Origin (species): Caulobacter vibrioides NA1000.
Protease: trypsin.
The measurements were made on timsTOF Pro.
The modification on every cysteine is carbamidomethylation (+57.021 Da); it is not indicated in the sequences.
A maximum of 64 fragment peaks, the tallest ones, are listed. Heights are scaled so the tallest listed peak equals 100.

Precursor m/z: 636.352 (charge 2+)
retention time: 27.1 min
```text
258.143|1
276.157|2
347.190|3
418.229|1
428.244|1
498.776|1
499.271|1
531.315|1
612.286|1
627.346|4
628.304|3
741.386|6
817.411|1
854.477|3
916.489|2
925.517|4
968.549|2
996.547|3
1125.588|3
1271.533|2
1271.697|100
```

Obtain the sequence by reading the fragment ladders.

Precursor at m/z 636.352 and 2+, hence neutral mass 1270.689 Da.

y series, reading in from the C-terminus, initial value water plus a proton (19.018):
y2 276.157: +257.139 = a gap that may be E + K, or R + T (this step gives no order)
y3 347.190: +71.033 = A
y4 418.229: +71.039 = A
y5 531.315: +113.086 = L/I
Mass difference, last y ion to MH+: 740.38 = a gap (residues unknown)

Reading from the N-terminal end, the b series starts at a proton (1.007):
b ion 499.271: +498.264 = a gap (residues unknown)
b ion 628.304: +129.033 = E
b ion 741.386: +113.082 = L/I
b ion 854.477: +113.091 = L/I
b ion 925.517: +71.040 = A
b ion 996.547: +71.030 = A
b ion 1125.588: +129.041 = E
End of the b ladder to MH+ - H2O: 128.10 = K

From these steps alone: <gap 498.264>ELLAAEK. Leu and Ile weigh the same, so both are written L.

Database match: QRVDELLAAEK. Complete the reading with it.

The gap of 498.264 is QRVD, calculated 498.255.
The whole peptide comes to 1270.688 Da, against 1270.689 measured.

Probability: 99%
Peaks accounted for: y2-H2O (258.143); y2 (276.157); y3 (347.190); y4 (418.229); b9++ (498.776); b4 (499.271); y5 (531.315); p-H2O++ (627.346); b5 (628.304); b6 (741.386); b7 (854.477); b8 (925.517); a9 (968.549); b9 (996.547); b10 (1125.588); p (1271.697)